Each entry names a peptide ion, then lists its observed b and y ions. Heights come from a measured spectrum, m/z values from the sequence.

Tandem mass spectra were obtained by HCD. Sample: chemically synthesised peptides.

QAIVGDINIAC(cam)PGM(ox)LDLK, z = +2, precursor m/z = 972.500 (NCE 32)
147.113 ... 7 [y1]
200.103 ... 61 [b2]
260.197 ... 16 [y2]
313.187 ... 100 [b3]
375.224 ... 9 [y3]
412.255 ... 10 [b4]
469.277 ... 2 [b5]
488.308 ... 9 [y4]
567.288 ... 20 [y10^2]
584.304 ... 14 [b6]
635.343 ... 5 [y5]
692.365 ... 5 [y6]
789.417 ... 76 [y7]
811.431 ... 5 [b8]
908.471 ... 5 [y17^2]
949.448 ... 26 [y8]
995.552 ... 2 [b10]
1020.485 ... 37 [y9]
1133.569 ... 9 [y10]
1155.583 ... 1 [b11]
1247.612 ... 19 [y11]
1360.696 ... 7 [y12]
1475.723 ... 3 [y13]
1532.745 ... 15 [y14]
1631.813 ... 7 [y15]

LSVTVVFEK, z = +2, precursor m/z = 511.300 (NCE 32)
147.113 ... 9 [y1]
201.123 ... 64 [b2]
276.155 ... 14 [y2]
300.192 ... 16 [b3]
401.239 ... 5 [b4]
411.242 ... 2 [y7^2]
423.224 ... 48 [y3]
522.292 ... 41 [y4]
621.361 ... 33 [y5]
722.408 ... 100 [y6]
821.477 ... 71 [y7]
908.509 ... 83 [y8]

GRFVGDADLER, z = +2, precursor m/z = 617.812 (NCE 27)
175.119 ... 65 [y1]
214.130 ... 17 [b2]
361.198 ... 4 [b3]
409.693 ... 6 [b8^2]
417.246 ... 83 [y3]
603.310 ... 81 [y5]
632.315 ... 90 [b6]
703.352 ... 6 [b7]
775.358 ... 40 [y7]
818.379 ... 100 [b8]
874.427 ... 23 [y8]
931.463 ... 21 [b9]
1021.495 ... 37 [y9]
1060.506 ... 63 [b10]

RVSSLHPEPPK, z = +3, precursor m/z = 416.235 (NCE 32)
147.113 ... 10 [y1]
244.166 ... 28 [y2]
284.160 ... 17 [y5^2]
340.696 ... 25 [b6^2]
341.218 ... 100 [y3]
343.209 ... 2 [b3]
352.690 ... 3 [y6^2]
389.222 ... 5 [b7^2]
430.241 ... 17 [b4]
453.743 ... 80 [b8^2]
470.261 ... 4 [y4]
502.270 ... 19 [b9^2]
543.325 ... 82 [b5]
567.314 ... 16 [y5]
680.384 ... 58 [b6]
906.479 ... 8 [b8]

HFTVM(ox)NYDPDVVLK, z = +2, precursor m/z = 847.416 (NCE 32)
147.113 ... 26 [y1]
260.197 ... 42 [y2]
285.135 ... 100 [b2]
359.265 ... 18 [y3]
386.182 ... 12 [b3]
458.334 ... 19 [y4]
485.251 ... 14 [b4]
512.713 ... 4 [b8^2]
632.286 ... 7 [b5]
668.287 ... 3 [b11^2]
670.413 ... 79 [y6]
746.329 ... 10 [b6]
785.440 ... 9 [y7]
909.392 ... 14 [b7]
948.504 ... 8 [y8]
1024.419 ... 58 [b8]
1062.547 ... 9 [y9]
1209.582 ... 6 [y10]
1236.499 ... 43 [b10]
1308.650 ... 4 [y11]
1335.567 ... 19 [b11]
1409.698 ... 17 [y12]
1434.636 ... 14 [b12]
1556.766 ... 6 [y13]

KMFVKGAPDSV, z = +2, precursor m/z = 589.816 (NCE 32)
118.086 ... 26 [y1]
205.118 ... 51 [y2]
260.143 ... 15 [b2]
320.145 ... 6 [y3]
407.211 ... 13 [b3]
417.198 ... 85 [y4]
487.760 ... 21 [b9^2]
506.280 ... 28 [b4]
531.276 ... 23 [b10^2]
545.257 ... 9 [y6]
673.352 ... 55 [y7]
691.396 ... 4 [b6]
762.433 ... 49 [b7]
772.420 ... 28 [y8]
859.486 ... 4 [b8]
919.488 ... 100 [y9]
974.513 ... 21 [b9]
1050.529 ... 62 [y10]
1061.545 ... 17 [b10]

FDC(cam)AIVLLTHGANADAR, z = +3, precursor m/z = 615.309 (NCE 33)
175.119 ... 24 [y1]
246.156 ... 94 [y2]
263.103 ... 49 [b2]
361.183 ... 4 [y3]
406.194 ... 53 [y8^2]
423.133 ... 41 [b3]
456.718 ... 33 [y9^2]
494.170 ... 17 [b4]
513.260 ... 32 [y10^2]
546.263 ... 11 [y5]
569.802 ... 60 [y11^2]
607.254 ... 7 [b5]
617.300 ... 15 [y6]
619.336 ... 78 [y12^2]
674.322 ... 100 [y7]
675.878 ... 62 [y13^2]
706.323 ... 4 [b6]
711.397 ... 38 [y14^2]
791.412 ... 28 [y15^2]
811.381 ... 60 [y8]
848.925 ... 20 [y16^2]
912.428 ... 67 [y9]
932.491 ... 4 [b8]
1025.512 ... 35 [y10]
1138.596 ... 23 [y11]
1237.665 ... 12 [y12]

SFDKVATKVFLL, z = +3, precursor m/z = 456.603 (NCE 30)
132.102 ... 100 [y1]
235.108 ... 32 [b2]
245.186 ... 14 [y2]
350.135 ... 13 [b3]
439.243 ... 3 [b8^2]
478.230 ... 11 [b4]
488.777 ... 7 [b9^2]
509.837 ... 2 [y9^2]
562.311 ... 18 [b10^2]
567.350 ... 10 [y10^2]
577.298 ... 32 [b5]
618.853 ... 3 [b11^2]
640.884 ... 3 [y11^2]
648.335 ... 16 [b6]
720.465 ... 9 [y6]
749.383 ... 14 [b7]
791.503 ... 13 [y7]
877.478 ... 9 [b8]
976.546 ... 7 [b9]